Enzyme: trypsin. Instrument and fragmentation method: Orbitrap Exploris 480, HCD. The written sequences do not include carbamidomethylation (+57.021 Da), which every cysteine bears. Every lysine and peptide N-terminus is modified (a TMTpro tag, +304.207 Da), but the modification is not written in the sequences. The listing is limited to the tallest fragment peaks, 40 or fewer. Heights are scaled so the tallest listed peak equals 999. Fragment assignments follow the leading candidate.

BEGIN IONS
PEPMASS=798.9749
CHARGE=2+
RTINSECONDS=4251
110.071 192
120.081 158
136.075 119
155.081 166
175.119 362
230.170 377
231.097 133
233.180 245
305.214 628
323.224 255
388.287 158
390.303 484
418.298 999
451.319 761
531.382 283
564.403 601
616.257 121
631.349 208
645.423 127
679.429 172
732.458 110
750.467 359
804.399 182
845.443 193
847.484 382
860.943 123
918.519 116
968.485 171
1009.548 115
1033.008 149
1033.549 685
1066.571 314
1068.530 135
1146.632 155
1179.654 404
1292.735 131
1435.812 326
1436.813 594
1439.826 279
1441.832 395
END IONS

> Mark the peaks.
451.319 is y1; 564.403 is y2; 679.429 is y3; 750.467 is y4; 1009.548 is y7; 1066.571 is y8; 1179.654 is y9; 418.298 is b1; 531.382 is b2; 645.423 is b4; 732.458 is b5; 847.484 is b6; 918.519 is b7; 1033.549 is b8; 1146.632 is b9; 390.303 is a1; 305.214 is cleaved tag

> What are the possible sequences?
IIGGSDADIK
Assignment confidence: secure
Next best: none

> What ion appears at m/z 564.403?
It is y2 at m/z 564.403: the last 2 residues (IK), charge 1+.

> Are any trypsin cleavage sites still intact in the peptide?
Zero.

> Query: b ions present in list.
b1, b2, b4, b5, b6, b7, b8 and b9.